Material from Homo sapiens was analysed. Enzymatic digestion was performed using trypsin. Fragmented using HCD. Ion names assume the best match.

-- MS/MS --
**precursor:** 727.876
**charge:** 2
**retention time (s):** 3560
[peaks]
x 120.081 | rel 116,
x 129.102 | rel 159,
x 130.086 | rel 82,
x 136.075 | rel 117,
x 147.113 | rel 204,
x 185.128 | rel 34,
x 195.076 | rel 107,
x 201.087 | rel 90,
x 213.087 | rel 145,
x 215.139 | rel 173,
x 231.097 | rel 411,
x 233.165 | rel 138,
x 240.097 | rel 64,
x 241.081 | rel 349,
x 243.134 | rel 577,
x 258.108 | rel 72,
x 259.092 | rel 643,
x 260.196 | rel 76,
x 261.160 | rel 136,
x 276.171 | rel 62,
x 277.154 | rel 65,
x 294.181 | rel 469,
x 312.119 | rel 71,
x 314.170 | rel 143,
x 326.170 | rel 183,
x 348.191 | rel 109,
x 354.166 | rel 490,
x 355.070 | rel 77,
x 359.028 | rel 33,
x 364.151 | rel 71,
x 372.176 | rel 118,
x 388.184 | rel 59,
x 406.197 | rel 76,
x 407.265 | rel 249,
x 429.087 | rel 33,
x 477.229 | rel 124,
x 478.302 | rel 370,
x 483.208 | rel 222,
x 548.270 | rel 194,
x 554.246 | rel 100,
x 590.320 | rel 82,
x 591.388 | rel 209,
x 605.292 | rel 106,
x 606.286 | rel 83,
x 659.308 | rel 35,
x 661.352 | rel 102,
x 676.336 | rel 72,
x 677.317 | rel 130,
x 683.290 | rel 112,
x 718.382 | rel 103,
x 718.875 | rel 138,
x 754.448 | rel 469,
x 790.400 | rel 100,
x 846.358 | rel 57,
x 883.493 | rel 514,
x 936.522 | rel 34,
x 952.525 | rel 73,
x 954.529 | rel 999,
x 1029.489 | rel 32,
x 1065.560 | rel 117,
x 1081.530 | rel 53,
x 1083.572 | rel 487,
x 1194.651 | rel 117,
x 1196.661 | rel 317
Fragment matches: y1 = 147.113, y2 = 294.181, y3 = 407.265, y4 = 478.302, y5 = 591.388, y6 = 754.448, y7 = 883.493, y8 = 954.529, y9 = 1083.572, y10 = 1196.661, b2 = 259.092, b3 = 372.176, y1-H2O = 129.102, y1-NH3 = 130.086, y2-H2O = 276.171, y2-NH3 = 277.154, y8-H2O = 936.522, y9-H2O = 1065.560, y10-NH3^2 = 590.320, b2-H2O = 241.081, b3-H2O = 354.166, b4-H2O = 483.208, b5-H2O = 554.246, b6-H2O = 683.290, b7-H2O = 846.358, a2 = 231.097, prec-H2O^2 = 718.875, internal-LA = 185.128, internal-EA = 201.087, internal-EL-CO = 215.139, internal-IF-CO = 233.165, internal-EL = 243.134, internal-IF = 261.160, internal-LEA = 314.170, internal-YLA = 348.191, internal-AEY = 364.151, internal-EYL-H2O = 388.184, internal-EYL = 406.197, imm F = 120.081, imm Y = 136.075
Leading candidate: Q[Deamidated]ELEAEYLAIFK (confidence 99%)